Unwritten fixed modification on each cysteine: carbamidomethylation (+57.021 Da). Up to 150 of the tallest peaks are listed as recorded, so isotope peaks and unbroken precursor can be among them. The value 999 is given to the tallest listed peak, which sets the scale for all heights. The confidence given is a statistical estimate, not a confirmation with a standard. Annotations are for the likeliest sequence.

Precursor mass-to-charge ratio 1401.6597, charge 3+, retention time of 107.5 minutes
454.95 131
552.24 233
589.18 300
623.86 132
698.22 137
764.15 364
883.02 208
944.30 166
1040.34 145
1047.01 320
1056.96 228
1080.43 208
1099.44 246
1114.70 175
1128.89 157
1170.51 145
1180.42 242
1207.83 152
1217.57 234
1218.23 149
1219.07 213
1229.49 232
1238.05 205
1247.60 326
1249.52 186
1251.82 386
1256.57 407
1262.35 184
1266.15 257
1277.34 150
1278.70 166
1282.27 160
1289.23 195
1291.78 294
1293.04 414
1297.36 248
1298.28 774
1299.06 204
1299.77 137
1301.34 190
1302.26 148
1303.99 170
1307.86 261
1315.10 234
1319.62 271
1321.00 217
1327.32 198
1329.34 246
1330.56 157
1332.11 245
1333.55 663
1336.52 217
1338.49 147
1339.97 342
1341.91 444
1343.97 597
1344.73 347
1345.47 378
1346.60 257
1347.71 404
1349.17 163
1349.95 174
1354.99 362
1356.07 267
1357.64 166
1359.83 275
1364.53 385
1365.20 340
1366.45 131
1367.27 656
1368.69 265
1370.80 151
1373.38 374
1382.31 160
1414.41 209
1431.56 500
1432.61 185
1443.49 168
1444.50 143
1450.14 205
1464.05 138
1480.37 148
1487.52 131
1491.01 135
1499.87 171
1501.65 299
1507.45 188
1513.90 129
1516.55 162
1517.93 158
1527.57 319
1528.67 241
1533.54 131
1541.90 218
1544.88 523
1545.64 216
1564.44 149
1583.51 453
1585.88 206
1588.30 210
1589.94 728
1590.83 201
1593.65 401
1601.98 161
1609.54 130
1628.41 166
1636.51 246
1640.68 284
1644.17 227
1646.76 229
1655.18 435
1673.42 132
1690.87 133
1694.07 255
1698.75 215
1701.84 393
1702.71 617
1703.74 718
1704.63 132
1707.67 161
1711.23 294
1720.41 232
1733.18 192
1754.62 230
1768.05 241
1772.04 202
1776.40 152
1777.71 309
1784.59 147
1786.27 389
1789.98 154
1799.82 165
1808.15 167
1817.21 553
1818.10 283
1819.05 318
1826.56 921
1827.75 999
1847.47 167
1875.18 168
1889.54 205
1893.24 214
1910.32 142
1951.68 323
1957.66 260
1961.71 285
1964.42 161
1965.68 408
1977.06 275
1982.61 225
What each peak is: y(4) = 552.24, y(8) = 1040.34, y(11) = 1431.56, y(14) = 1702.71, y(15) = 1789.98, y(21)²⁺ = 1217.57, y(22)²⁺ = 1282.27, y(28)²⁺ = 1609.54, y(34)²⁺ = 1951.68, b(19)²⁺ = 1056.96, b(22)²⁺ = 1207.83, b(28)²⁺ = 1517.93, b(30)²⁺ = 1646.76, b(31)²⁺ = 1720.41, b(33)²⁺ = 1826.56, b(35)²⁺ = 1965.68, y(6) or b(14)²⁺ = 764.15, y(12) or y(27)²⁺ = 1544.88, y(11) isotope = 1432.61, y(14) isotope = 1703.74
Shortlist:
1) MLGQTPTKEELDAIIEEVDEDGSGTIDFEEFLVMM(ox)VR - weak, 50%
2) MLGQTPTKEELDAIIEEVDEDGSGTIDFEEFLVM(ox)MVR - very weak, 35%
Too few site-determining ions to place the modification firmly.
Neutral mass: 4201.957 Da

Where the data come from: The peptides result from digestion with trypsin. Which fragmentation method? CID. The fragment scans are low resolution (about ±0.5 m/z).